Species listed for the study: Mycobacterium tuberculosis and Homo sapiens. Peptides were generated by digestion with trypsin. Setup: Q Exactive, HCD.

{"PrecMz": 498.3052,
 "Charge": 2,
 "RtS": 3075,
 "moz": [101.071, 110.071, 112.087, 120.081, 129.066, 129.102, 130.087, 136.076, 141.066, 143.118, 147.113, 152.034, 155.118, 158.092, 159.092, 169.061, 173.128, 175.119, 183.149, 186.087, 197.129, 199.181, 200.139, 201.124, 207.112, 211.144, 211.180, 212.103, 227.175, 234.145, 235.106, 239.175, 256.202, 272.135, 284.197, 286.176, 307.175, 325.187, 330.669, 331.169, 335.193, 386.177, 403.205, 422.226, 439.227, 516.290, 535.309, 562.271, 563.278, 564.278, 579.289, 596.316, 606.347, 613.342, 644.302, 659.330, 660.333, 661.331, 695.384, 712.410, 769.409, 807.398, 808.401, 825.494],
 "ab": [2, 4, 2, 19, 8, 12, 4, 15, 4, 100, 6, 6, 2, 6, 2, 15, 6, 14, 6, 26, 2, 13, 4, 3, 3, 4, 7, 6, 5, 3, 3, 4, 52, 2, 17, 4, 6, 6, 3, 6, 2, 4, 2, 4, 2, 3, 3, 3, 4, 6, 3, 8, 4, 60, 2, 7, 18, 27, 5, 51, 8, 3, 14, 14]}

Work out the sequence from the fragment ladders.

A neutral mass of 994.596 Da follows from the precursor at m/z 498.3052 with charge 2+.

In the y series, reading runs from the C-terminus and begins at water plus a proton (19.018):
y1 175.119: +156.101 = R
y3 403.205: +228.086 = possibly M + P, or N + N
y4 516.290: +113.085 = L/I
y5 613.342: +97.052 = P
y6 712.410: +99.068 = V
y7 825.494: +113.084 = L/I
Subtract the last y ion from the whole peptide (MH+): 170.11 = L/I with the terminal +57.02

Together the steps give [+57.0215]-LLVPL{228.086}R, with each open stretch written as its mass. Any L could be I.

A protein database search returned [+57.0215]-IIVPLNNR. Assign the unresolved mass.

228.086 = NN (calculated 228.086)
Peptide mass: 994.592 Da (calculated).

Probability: 85%
Peak identities: a1 = 143.118, y5 = 613.342, a2 = 256.202, y6 = 712.410, b2 = 284.197, y1 = 175.119, y7 = 825.494, y5-NH3 = 596.316, PL-CO internal = 183.149, PLN internal = 325.187, y5^2+ = 307.175, y1-NH3 = 158.092, y6-NH3 = 695.384, y3-NH3 = 386.177, PL internal = 211.144, y4 = 516.290, y3 = 403.205, imm(R-NH3) = 112.087, y2-NH3 = 272.135, VP internal = 197.129, PLNN internal = 439.227